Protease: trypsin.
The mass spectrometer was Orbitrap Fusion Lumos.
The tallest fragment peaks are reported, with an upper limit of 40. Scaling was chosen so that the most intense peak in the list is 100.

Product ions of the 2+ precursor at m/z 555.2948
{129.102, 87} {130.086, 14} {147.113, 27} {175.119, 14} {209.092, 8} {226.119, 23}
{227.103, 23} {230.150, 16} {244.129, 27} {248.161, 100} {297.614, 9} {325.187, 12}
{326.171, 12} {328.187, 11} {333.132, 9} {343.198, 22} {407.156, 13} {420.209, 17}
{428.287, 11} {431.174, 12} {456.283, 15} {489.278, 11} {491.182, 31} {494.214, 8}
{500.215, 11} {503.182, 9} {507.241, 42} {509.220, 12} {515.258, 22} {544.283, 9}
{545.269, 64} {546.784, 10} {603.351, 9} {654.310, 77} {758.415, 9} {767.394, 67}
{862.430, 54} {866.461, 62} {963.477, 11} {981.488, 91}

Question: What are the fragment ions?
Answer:
mz,ion
147.11,y1 +K
248.16,y2 +T
420.21,y4 +GD
507.24,y5 +S
654.31,y6 +F
767.39,y7 +L
866.46,y8 +V
981.49,y9 +D
244.13,b2 +KD
343.20,b3 +V
456.28,b4 +L
603.35,b5 +F
862.43,b8 +SGD
963.48,b9 +T
129.10,y1-H2O
130.09,y1-NH3
230.15,y2-H2O
226.12,b2-H2O
227.10,b2-NH3
325.19,b3-H2O
326.17,b3-NH3
428.29,a4
546.78,p-NH3^2+
328.19,internal DVL
407.16,internal FSGD

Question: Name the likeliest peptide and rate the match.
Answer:
1. KDVLFSGDTK, probability 99%

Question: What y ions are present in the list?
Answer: y1, y2, y4, y5, y6, y7, y8 and y9.

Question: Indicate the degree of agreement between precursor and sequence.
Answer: A theoretical m/z of 555.2955 puts the error at -1.3 ppm.

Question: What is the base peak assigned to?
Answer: Identity of m/z 248.161: y2 - the last 2 residues (TK), charge 1+.

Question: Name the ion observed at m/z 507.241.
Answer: Peak at m/z 507.241, assigned y5: the last 5 residues (SGDTK), charge 1+.